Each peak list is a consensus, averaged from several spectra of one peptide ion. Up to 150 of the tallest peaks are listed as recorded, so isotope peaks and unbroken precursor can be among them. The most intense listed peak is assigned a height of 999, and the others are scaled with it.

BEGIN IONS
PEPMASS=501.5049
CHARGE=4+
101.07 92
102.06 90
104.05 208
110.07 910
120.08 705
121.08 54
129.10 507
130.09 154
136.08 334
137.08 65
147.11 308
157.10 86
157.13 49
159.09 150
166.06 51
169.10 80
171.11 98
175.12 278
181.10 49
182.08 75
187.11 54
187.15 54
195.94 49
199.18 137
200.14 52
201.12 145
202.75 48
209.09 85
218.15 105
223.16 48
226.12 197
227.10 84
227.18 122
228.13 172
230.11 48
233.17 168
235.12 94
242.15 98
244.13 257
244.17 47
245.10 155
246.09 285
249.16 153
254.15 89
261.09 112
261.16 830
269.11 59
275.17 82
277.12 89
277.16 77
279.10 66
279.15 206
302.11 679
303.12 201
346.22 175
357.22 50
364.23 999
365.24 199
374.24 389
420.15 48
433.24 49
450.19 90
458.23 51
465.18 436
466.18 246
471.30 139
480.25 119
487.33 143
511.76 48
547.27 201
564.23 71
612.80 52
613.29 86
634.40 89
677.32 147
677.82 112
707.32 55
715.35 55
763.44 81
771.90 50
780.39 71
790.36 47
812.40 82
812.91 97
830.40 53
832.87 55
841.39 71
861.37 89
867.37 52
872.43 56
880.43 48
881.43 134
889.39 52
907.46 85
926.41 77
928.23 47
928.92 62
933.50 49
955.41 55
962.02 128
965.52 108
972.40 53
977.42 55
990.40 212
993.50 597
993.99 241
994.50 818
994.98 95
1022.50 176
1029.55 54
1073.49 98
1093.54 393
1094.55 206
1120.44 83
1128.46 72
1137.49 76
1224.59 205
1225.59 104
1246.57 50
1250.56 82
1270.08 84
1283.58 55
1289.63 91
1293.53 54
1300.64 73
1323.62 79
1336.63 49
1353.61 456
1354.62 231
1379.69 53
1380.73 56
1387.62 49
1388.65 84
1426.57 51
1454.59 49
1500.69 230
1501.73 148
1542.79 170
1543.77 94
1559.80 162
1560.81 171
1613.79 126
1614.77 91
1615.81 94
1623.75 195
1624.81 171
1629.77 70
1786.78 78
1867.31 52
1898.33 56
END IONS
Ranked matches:
1) IIHPM[Oxidation]GEIDAM[Oxidation]EFLINK, 95%
Explained intensity: 42%
Backbone bonds with an ion: 11 of 16
Protein: Transcription termination factor Rho (rho, P0AG30)
Fragment assignments: 102.06 imm E, 104.05 imm M, 110.07 imm H, 120.08 imm F, 121.08 imm F 13C, 129.10 y1-H2O+, 130.09 y1-NH3+, 147.11 y1+, 199.18 a2+, 227.18 b2+, 244.13 y2-NH3+, 244.17 y4++, 261.16 y2+, 302.11 int(PM[Oxidation]G), 303.12 int(PM[Oxidation]G) 13C, 346.22 b3-H2O+, 357.22 y3-NH3+, 364.23 b3+, 365.24 b3+ 13C, 374.24 y3+, 487.33 y4+, 511.76 b9++, 547.27 b10++, 634.40 y5+, 763.44 y6+, 907.46 b8+, 994.50 a9+, 1022.50 b9+, 1029.55 b10-CH4SO+, 1093.54 b10+, 1094.55 b10+ 13C, 1629.77 b14+

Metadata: Origin (species): Escherichia coli. Dissociation method: HCD.